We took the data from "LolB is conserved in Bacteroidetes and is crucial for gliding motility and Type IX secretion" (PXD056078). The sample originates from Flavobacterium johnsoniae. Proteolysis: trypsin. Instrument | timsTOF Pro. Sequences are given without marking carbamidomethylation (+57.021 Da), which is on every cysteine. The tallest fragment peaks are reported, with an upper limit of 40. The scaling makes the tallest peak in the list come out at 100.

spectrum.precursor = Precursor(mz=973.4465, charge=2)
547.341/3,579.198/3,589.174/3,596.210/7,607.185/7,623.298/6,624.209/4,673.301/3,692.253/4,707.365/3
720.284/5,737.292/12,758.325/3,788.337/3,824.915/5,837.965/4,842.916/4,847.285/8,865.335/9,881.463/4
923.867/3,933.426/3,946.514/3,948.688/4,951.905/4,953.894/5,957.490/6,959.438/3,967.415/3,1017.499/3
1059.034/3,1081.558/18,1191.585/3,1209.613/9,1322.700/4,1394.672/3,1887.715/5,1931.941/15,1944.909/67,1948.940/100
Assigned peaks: y5 (623.298), y9 (1081.558), y10 +Q (1209.613), y11 +I (1322.700), b5 (624.209), b6 +I (737.292), b5-NH3 (607.185), a5 (596.210)
Candidates:
- CEGNYIQPTFITDYPK (probable, 90%)
Elemental formula: C88H128N20O28S | Theoretical neutral mass: 1944.8928 Da | Mass error: -7.4 ppm | Explained intensity: 18% | Bond coverage: 4 of 15 | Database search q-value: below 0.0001 | Taxon: Flavobacterium johnsoniae | Measured neutral mass: 1944.878 Da